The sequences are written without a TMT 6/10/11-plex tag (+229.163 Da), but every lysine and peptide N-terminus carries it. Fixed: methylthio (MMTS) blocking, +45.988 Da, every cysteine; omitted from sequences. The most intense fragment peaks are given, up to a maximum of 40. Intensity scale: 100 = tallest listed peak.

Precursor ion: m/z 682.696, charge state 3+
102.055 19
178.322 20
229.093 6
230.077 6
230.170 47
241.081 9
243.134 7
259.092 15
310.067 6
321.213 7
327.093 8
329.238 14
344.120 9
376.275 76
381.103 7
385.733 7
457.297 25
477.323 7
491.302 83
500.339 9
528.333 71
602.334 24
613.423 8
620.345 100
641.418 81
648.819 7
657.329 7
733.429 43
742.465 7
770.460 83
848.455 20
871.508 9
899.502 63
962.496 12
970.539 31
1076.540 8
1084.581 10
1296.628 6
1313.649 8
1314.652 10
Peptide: VQALEEANNDLEN[Deamidated]K
Est. probability: 99%
Other possibilities: none close
Calculated mass: 2045.0683 Da | Intensity explained: 92% | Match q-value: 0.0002 | Protein: Keratin, type I cytoskeletal 9 (KRT9, P35527) | Residues: 171-184
Assigned peaks:
102.055 19 E immonium
178.322 20 none
229.093 6 int. NN
230.077 6 int. ND
230.170 47 whole tag
241.081 9 int. EE-H2O
243.134 7 int. LE
259.092 15 int. EE
310.067 6 none
321.213 7 none
327.093 8 none
329.238 14 b1
344.120 9 int. NND
376.275 76 y1
381.103 7 none
385.733 7 none
457.297 25 b2
477.323 7 none
491.302 83 y2
500.339 9 a3
528.333 71 b3
602.334 24 y3-H2O
613.423 8 a4
620.345 100 y3
641.418 81 b4
648.819 7 none
657.329 7 none
733.429 43 y4
742.465 7 a5
770.460 83 b5
848.455 20 y5
871.508 9 a6
899.502 63 b6
962.496 12 y6
970.539 31 b7
1076.540 8 y7
1084.581 10 b8
1296.628 6 b10-NH3
1313.649 8 b10
1314.652 10 b10 isotope

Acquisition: The sample was obtained from Mus musculus. The sample: strain: C57BL/6J; material: quadriceps muscle; extract: TiO2 phosphopeptide enrichment (acetyl-lysine flow-through); sex: female; mixed groups: young, aged, aged + Corylin, pooled reference. Peptides were generated by digestion with trypsin. The mass spectrometer was Orbitrap Fusion Lumos.